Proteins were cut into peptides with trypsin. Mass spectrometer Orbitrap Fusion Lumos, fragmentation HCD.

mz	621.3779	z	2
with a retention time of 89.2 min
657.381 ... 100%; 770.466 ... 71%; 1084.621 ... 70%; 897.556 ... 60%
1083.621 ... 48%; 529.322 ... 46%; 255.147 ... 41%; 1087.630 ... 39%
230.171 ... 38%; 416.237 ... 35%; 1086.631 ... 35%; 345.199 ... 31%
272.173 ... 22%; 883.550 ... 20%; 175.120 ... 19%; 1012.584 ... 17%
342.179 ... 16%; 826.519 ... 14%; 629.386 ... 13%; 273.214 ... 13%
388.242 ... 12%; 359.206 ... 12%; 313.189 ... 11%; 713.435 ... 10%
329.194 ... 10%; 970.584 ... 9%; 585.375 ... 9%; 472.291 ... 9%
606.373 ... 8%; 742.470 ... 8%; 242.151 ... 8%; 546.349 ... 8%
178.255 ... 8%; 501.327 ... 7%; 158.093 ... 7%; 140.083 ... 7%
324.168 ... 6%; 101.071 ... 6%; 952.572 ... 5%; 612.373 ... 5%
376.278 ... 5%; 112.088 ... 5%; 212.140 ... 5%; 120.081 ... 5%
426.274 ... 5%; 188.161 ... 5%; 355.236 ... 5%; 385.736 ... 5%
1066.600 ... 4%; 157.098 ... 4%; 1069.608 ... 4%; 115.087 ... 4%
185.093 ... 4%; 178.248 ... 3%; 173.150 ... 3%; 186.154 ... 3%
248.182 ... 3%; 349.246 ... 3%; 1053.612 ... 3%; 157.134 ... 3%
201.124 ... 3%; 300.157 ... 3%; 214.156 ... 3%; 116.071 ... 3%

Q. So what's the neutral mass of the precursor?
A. By the relation M = (m/z − 1.00728) × 2, M is 1240.741 Da.

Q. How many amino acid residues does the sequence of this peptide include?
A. Residues: 9.

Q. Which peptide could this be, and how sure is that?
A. [TMT6plex]-DALQLISPR
How sure: very strong, 99%

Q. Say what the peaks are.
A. 101.071: Imm-Q, 112.088: Imm-R-NH3, 157.098: internal SP-CO, 158.093: y1-NH3, 175.120: y1, 185.093: internal SP, 201.124: internal IS, 214.156: internal LQ-CO, 230.171: tag ion, 242.151: internal LQ, 255.147: y2-NH3, 272.173: y2, 313.189: internal ALQ, 342.179: y3-NH3, 345.199: b1, 355.236: internal LQL, 359.206: y3, 388.242: a2, 416.237: b2, 426.274: internal ALQL, 472.291: y4, 501.327: a3, 529.322: b3, 585.375: y5, 612.373: precursor-H2O^2, 629.386: a4, 657.381: b4, 713.435: y6, 742.470: a5, 770.466: b5, 826.519: y7, 883.550: b6, 897.556: y8, 952.572: b7-H2O, 970.584: b7